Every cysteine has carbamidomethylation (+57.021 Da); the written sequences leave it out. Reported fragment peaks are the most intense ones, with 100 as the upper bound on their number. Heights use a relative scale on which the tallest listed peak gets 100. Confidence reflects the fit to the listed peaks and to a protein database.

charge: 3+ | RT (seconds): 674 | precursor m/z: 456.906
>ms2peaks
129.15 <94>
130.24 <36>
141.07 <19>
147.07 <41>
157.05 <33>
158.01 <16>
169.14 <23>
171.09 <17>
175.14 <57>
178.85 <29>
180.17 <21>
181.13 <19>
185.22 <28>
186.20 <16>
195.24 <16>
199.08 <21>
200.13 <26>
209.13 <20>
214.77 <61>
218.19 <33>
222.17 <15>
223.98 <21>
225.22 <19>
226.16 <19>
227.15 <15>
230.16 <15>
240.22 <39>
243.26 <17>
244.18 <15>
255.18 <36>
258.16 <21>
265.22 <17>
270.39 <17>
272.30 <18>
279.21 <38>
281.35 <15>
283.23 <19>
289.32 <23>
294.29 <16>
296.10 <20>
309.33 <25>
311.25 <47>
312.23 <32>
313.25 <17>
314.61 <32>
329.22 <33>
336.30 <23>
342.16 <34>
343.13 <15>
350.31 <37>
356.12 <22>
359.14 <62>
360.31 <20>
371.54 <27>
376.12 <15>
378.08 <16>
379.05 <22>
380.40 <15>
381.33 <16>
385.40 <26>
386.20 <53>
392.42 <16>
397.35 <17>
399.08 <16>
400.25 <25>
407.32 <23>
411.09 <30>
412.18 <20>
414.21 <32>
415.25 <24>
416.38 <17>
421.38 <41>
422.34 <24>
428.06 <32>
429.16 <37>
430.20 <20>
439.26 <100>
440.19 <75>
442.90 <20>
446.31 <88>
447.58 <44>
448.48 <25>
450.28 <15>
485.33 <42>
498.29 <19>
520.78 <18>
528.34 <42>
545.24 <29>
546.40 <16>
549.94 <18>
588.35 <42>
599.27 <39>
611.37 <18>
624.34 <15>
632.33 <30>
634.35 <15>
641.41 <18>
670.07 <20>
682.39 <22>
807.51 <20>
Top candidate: RRDEAAAAAGAGPR (confident)
Modified residues: none
Molecular formula: C54H93N23O19
Monoisotopic mass: 1367.7018 Da
Matched intensity: 30%
Backbone bonds with an ion: 10 of 13
From protein: Intracellular hyaluronan-binding protein 4 (HABP4, Q5JVS0)
Species: Homo sapiens
Measured neutral mass: 1367.696 Da
Order taken from the database: R1-D3, A9-G10
Marked peaks: 129.15 is a1, 157.05 is y1-H2O or b2^2, 175.14 is y1, 214.77 is b3^2, 272.30 is y2, 279.21 is b4^2, 311.25 is y3-H2O, 329.22 is y3, 350.31 is b6^2, 371.54 is y9^2, 386.20 is b7^2, 400.25 is y4, 421.38 is b8^2, 428.06 is b3, 439.26 is y5-H2O, 485.33 is b10^2, 520.78 is b11^2, 528.34 is y6, 599.27 is y7

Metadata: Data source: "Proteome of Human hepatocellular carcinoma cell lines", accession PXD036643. The biological material was derived from Homo sapiens. Conditions of this sample: run type: fraction series; strain: HCCLM3; material: cultured cells; health: hepatocellular carcinoma; medium: DMEM with 10% fetal bovine serum; extract: whole-cell lysate tryptic peptides, high-pH reversed-phase fractionated; fraction: 1. Proteins were digested with trypsin. The instrument in this experiment was Q Exactive HF; ions were fragmented by HCD. Fragments were measured at unit resolution, so match them within 0.5 m/z.